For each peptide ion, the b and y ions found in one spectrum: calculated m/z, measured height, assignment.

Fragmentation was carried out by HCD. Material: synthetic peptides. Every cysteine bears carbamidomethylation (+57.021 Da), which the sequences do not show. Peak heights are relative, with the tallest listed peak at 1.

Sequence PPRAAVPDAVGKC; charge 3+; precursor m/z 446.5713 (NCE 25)
pk 179.048 0.140 [y1]
pk 232.120 0.020 [y4++]
pk 247.148 0.060 [b5++]
pk 267.639 0.010 [y5++]
pk 296.682 0.300 [b6++]
pk 307.143 0.030 [y2]
pk 345.208 0.090 [b7++]
pk 364.165 0.210 [y3]
pk 373.679 1.000 [y7++]
pk 402.722 0.190 [b8++]
pk 438.240 0.130 [b9++]
pk 463.233 0.120 [y4]
pk 487.775 0.020 [b10++]
pk 493.288 0.110 [b5]
pk 534.270 0.150 [y5]
pk 580.333 0.020 [b12++]
pk 592.357 0.580 [b6]
pk 620.827 0.150 [y12++]
pk 649.297 0.130 [y6]
pk 746.350 0.150 [y7]
pk 804.436 0.030 [b8]
pk 875.473 0.040 [b9]
pk 974.542 0.010 [b10]

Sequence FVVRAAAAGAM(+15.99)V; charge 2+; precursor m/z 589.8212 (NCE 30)
pk 118.086 0.050 [y1]
pk 247.144 0.060 [b2]
pk 265.122 0.550 [y2]
pk 336.159 0.070 [y3]
pk 393.180 0.060 [y4]
pk 393.735 0.020 [b8++]
pk 422.245 0.330 [b9++]
pk 457.764 0.210 [b10++]
pk 464.217 0.070 [y5]
pk 502.314 0.040 [b4]
pk 531.282 0.050 [b11++]
pk 573.351 0.020 [b5]
pk 644.388 0.140 [b6]
pk 715.425 0.210 [b7]
pk 786.462 0.320 [b8]
pk 833.430 0.020 [y9]
pk 843.484 0.420 [b9]
pk 914.521 1.000 [b10]
pk 932.498 0.080 [y10]
pk 1061.556 0.100 [b11]

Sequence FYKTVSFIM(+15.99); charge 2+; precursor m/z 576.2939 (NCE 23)
pk 166.053 1.000 [y1]
pk 279.137 0.560 [y2]
pk 311.139 0.100 [b2]
pk 426.206 0.080 [y3]
pk 437.229 0.020 [b7++]
pk 439.234 0.030 [b3]
pk 493.771 0.030 [b8++]
pk 513.238 0.180 [y4]
pk 540.282 0.030 [b4]
pk 612.306 0.020 [y5]
pk 639.350 0.130 [b5]
pk 713.354 0.050 [y6]
pk 726.382 0.070 [b6]
pk 841.449 0.240 [y7]
pk 873.451 0.220 [b7]
pk 986.535 0.370 [b8]
pk 1004.512 0.040 [y8]

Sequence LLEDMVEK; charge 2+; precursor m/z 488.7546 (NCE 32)
pk 147.113 0.080 [y1]
pk 227.175 0.240 [b2]
pk 276.155 0.220 [y2]
pk 375.224 0.120 [y3]
pk 432.213 0.020 [y7++]
pk 506.264 0.170 [y4]
pk 621.291 0.210 [y5]
pk 750.334 1.000 [y6]
pk 863.418 0.420 [y7]

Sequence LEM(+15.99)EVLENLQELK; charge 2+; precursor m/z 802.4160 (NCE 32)
pk 147.113 0.180 [y1]
pk 243.134 0.400 [b2]
pk 260.197 0.190 [y2]
pk 389.239 0.170 [y3]
pk 390.169 0.350 [b3]
pk 517.298 0.210 [y4]
pk 519.212 0.330 [b4]
pk 618.280 0.160 [b5]
pk 630.382 0.150 [y5]
pk 681.353 0.040 [y11++]
pk 731.364 0.040 [b6]
pk 744.425 0.340 [y6]
pk 860.407 0.020 [b7]
pk 873.468 0.510 [y7]
pk 974.450 0.020 [b8]
pk 986.552 1.000 [y8]
pk 1085.620 0.350 [y9]
pk 1087.534 0.020 [b9]
pk 1214.663 0.250 [y10]
pk 1361.698 0.070 [y11]

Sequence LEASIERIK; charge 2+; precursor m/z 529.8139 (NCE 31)
pk 147.113 0.300 [y1]
pk 243.134 0.770 [b2]
pk 260.197 0.040 [y2]
pk 314.171 0.150 [b3]
pk 329.716 0.030 [y5++]
pk 373.232 0.040 [y6++]
pk 400.219 0.020 [b7++]
pk 401.203 0.060 [b4]
pk 408.751 0.460 [y7++]
pk 416.298 0.090 [y3]
pk 456.761 0.020 [b8++]
pk 473.272 0.260 [y8++]
pk 545.341 0.170 [y4]
pk 658.425 0.170 [y5]
pk 745.457 0.380 [y6]
pk 816.494 1.000 [y7]
pk 912.515 0.070 [b8]
pk 945.536 0.150 [y8]

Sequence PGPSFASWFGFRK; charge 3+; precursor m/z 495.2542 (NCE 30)
pk 147.113 0.070 [y1]
pk 155.081 0.260 [b2]
pk 254.156 0.070 [y4++]
pk 303.214 0.020 [y2]
pk 327.690 0.200 [y5++]
pk 339.166 0.130 [b4]
pk 420.729 0.050 [y6++]
pk 450.282 0.100 [y3]
pk 464.245 0.080 [y7++]
pk 486.235 0.200 [b5]
pk 499.764 0.080 [y8++]
pk 507.304 1.000 [y4]
pk 557.272 0.170 [b6]
pk 573.298 0.130 [y9++]
pk 616.814 0.130 [y10++]
pk 644.304 0.240 [b7]
pk 654.372 0.940 [y5]
pk 665.341 0.360 [y11++]
pk 693.851 0.510 [y12++]
pk 830.383 0.080 [b8]
pk 840.452 0.260 [y6]
pk 927.484 0.250 [y7]
pk 998.521 0.230 [y8]
pk 1145.589 0.030 [y9]
pk 1232.621 0.020 [y10]

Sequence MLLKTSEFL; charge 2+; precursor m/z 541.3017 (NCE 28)
pk 132.102 0.630 [y1]
pk 245.132 0.480 [b2]
pk 279.170 0.380 [y2]
pk 358.216 0.070 [b3]
pk 402.220 0.040 [b7++]
pk 408.213 0.020 [y3]
pk 475.754 0.020 [b8++]
pk 486.311 0.040 [b4]
pk 587.359 0.040 [b5]
pk 596.293 0.040 [y5]
pk 674.391 0.030 [b6]
pk 724.388 0.270 [y6]
pk 803.433 0.860 [b7]
pk 837.472 1.000 [y7]
pk 950.502 0.600 [b8]

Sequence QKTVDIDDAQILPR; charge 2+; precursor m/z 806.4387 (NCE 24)
pk 175.119 0.053 [y1]
pk 257.161 0.211 [b2]
pk 272.172 0.368 [y2]
pk 358.208 0.211 [b3]
pk 385.256 0.263 [y3]
pk 572.304 0.105 [b5]
pk 697.436 0.316 [y6]
pk 742.409 0.158 [y13++]
pk 800.415 0.105 [b7]
pk 812.462 0.316 [y7]
pk 915.442 0.053 [b8]
pk 927.489 0.526 [y8]
pk 1040.573 0.474 [y9]
pk 1155.600 0.631 [y10]
pk 1227.622 0.105 [b11]
pk 1254.669 0.474 [y11]
pk 1340.706 0.105 [b12]
pk 1355.717 1.000 [y12]

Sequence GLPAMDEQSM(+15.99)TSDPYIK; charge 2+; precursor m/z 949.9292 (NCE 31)
pk 147.113 0.110 [y1]
pk 171.113 0.010 [b2]
pk 260.197 0.150 [y2]
pk 268.166 0.090 [b3]
pk 339.203 0.070 [b4]
pk 423.260 0.040 [y3]
pk 470.243 0.010 [b5]
pk 520.313 1.000 [y4]
pk 635.340 0.050 [y5]
pk 722.372 0.080 [y6]
pk 823.420 0.100 [y7]
pk 842.371 0.020 [b8]
pk 864.876 0.380 [y15++]
pk 970.455 0.050 [y8]
pk 1057.487 0.180 [y9]
pk 1185.546 0.070 [y10]
pk 1314.588 0.080 [y11]
pk 1429.615 0.100 [y12]
pk 1560.656 0.040 [y13]
pk 1631.693 0.040 [y14]

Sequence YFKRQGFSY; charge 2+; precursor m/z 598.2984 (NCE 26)
pk 182.081 0.180 [y1]
pk 269.113 0.410 [y2]
pk 311.139 0.180 [b2]
pk 362.200 0.010 [b5++]
pk 416.182 0.040 [y3]
pk 443.233 0.400 [y7++]
pk 464.245 0.270 [b7++]
pk 507.761 0.600 [b8++]
pk 516.767 1.000 [y8++]
pk 595.335 0.130 [b4]
pk 601.262 0.050 [y5]
pk 723.394 0.090 [b5]
pk 757.363 0.350 [y6]
pk 780.415 0.090 [b6]
pk 885.458 0.640 [y7]
pk 927.484 0.310 [b7]
pk 1014.516 0.080 [b8]
pk 1032.526 0.170 [y8]

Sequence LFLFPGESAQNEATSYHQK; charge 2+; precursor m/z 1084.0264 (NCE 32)
pk 261.160 1.000 [b2]
pk 275.171 0.060 [y2]
pk 374.244 0.460 [b3]
pk 412.230 0.100 [y3]
pk 575.294 0.050 [y4]
pk 662.326 0.070 [y5]
pk 763.373 0.070 [y6]
pk 775.348 0.020 [y14++]
pk 823.874 0.450 [y15++]
pk 834.410 0.080 [y7]
pk 897.408 0.090 [y16++]
pk 963.453 0.070 [y8]
pk 1077.496 0.100 [y9]
pk 1205.555 0.040 [y10]
pk 1276.592 0.100 [y11]
pk 1363.624 0.100 [y12]
pk 1492.666 0.030 [y13]
pk 1549.688 0.070 [y14]
pk 1646.740 0.460 [y15]